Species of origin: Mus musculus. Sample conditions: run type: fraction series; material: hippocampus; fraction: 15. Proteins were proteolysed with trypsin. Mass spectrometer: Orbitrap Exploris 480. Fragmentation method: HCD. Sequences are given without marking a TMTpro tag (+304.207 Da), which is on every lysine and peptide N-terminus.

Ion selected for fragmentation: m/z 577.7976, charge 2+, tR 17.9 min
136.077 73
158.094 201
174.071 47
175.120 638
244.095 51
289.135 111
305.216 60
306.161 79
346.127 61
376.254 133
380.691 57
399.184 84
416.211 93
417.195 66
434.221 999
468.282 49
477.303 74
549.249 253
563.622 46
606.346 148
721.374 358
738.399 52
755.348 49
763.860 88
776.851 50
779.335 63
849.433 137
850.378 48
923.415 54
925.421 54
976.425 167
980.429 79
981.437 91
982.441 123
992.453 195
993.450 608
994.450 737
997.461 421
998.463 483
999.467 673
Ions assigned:
- y1-NH3, 158.094
- y1, 175.120
- DQ internal, 244.095
- y2-NH3, 289.135
- cleaved tag, 305.216
- y2, 306.161
- TED internal, 346.127
- b1, 376.254
- y3-H2O, 416.211
- y3-NH3, 417.195
- y3, 434.221
- b2, 477.303
- y4, 549.249
- b3, 606.346
- b4, 721.374
- y6, 779.335
- b5, 849.433
Ranking: {"ATEDQMR": "99%"}
Modifications: only the fixed ones; Molecular formula: C40[13C]7H80N12[15N]2O17S; Calculated mass: 1153.5722 Da; Backbone bonds with an ion: 6 of 6; Neutral mass: 1153.581 Da; Order taken from the database: none